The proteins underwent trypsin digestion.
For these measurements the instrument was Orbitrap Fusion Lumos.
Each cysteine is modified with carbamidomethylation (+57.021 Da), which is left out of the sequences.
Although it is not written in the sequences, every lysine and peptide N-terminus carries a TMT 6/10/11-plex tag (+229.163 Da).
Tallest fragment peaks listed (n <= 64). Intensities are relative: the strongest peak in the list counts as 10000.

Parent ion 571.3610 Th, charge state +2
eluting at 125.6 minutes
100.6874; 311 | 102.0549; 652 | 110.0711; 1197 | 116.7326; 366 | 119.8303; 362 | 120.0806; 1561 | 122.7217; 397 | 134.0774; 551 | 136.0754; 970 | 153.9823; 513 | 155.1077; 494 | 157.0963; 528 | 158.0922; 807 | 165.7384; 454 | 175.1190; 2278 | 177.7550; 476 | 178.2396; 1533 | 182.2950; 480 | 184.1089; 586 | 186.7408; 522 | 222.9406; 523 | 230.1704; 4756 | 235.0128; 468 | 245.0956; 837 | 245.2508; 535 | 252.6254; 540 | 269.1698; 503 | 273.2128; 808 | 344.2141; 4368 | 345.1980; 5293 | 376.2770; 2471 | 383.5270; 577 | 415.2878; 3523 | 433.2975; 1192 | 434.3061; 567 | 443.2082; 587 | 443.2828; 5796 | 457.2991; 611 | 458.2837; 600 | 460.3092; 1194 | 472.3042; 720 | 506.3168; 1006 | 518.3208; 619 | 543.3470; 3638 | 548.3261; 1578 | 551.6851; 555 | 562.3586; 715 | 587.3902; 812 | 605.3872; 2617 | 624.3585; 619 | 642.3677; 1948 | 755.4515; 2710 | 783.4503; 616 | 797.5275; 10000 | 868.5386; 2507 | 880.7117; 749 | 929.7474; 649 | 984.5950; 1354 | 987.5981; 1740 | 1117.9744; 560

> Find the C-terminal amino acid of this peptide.
The residue is arginine (R).

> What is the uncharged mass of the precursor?
1140.707 Da, obtained as 2 × (m/z − 1.00728).

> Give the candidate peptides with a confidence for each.
DPLSILVR [99%]

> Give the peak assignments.
  158.0922 y1-NH3
  175.1190 y1
  230.1704 cleaved tag
  345.1980 b1
  562.3586 parent-H2O 2+
  587.3902 y5
  624.3585 b4-H2O
  642.3677 b4
  755.4515 b5
  797.5275 y7
  868.5386 b6

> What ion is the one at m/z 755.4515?
Peak at m/z 755.4515, assigned b5: the first 5 residues (DPLSI), charge 1+.